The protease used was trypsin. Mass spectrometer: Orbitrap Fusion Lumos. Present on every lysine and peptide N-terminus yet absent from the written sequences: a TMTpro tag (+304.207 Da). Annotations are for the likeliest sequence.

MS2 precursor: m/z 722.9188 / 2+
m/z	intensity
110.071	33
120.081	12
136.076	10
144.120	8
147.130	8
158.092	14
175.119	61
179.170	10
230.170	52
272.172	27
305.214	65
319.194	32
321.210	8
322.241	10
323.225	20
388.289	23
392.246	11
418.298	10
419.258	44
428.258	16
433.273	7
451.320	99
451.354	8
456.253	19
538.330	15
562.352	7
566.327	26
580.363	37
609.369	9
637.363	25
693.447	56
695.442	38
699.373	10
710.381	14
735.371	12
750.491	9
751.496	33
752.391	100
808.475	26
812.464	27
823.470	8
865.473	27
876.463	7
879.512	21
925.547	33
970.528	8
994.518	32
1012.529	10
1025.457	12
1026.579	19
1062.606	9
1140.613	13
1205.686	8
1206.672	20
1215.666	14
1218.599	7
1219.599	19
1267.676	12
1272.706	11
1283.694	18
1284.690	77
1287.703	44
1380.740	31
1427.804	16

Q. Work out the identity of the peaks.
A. 451.320 = y1 +K; 580.363 = y2 +E; 693.447 = y3 +L; 808.475 = y4 +D; 879.512 = y5 +A; 1026.579 = y6 +F; 419.258 = b1 +N; 566.327 = b2 +F; 637.363 = b3 +A; 752.391 = b4 +D; 865.473 = b5 +L; 994.518 = b6 +E; 562.352 = y2-18; 735.371 = b4-17; 538.330 = a2; 609.369 = a3; 120.081 = Imm-F; 305.214 = intact tag

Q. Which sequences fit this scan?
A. NFADLEK
Match probability: 99%

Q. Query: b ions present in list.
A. b1, b2, b3, b4, b5 and b6.

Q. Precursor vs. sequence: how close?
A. Theoretical m/z = 722.9182, thus error = +0.8 ppm.

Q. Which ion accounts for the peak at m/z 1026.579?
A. Ion: y6. m/z: 1026.579. Corresponds to the last 6 residues (FADLEK), charge 1+.